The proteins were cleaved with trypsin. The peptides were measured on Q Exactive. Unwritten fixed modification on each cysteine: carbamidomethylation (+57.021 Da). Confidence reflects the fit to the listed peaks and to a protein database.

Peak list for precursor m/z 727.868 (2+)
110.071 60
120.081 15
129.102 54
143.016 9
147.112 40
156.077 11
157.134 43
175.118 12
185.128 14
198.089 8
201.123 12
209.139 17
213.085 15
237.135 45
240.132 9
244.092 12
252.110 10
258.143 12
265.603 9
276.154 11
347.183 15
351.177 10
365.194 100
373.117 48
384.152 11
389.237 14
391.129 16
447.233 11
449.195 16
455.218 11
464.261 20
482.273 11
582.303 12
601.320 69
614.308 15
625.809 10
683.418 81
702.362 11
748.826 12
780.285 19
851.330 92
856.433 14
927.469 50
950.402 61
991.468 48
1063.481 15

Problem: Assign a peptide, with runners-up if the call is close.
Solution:
  INHVAM(ox)ATPDIEK, 99%

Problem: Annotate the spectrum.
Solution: {"y1": 147.11, "y2": 276.15, "y3": 389.24, "y5": 601.32, "y6": 702.36, "y9": 991.47, "y11^2": 614.31, "b3": 365.19, "b4": 464.26, "y1-H2O": 129.10, "y2-H2O": 258.14, "y8-CH4SO": 856.43, "y9-CH4SO": 927.47, "y11-CH4SO^2": 582.30, "b3-H2O": 347.18, "b4-NH3": 447.23, "int. NHV": 351.18, "Imm-H": 110.07}

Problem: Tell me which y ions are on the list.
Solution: y1, y2, y3, y5, y6, y9 and y11.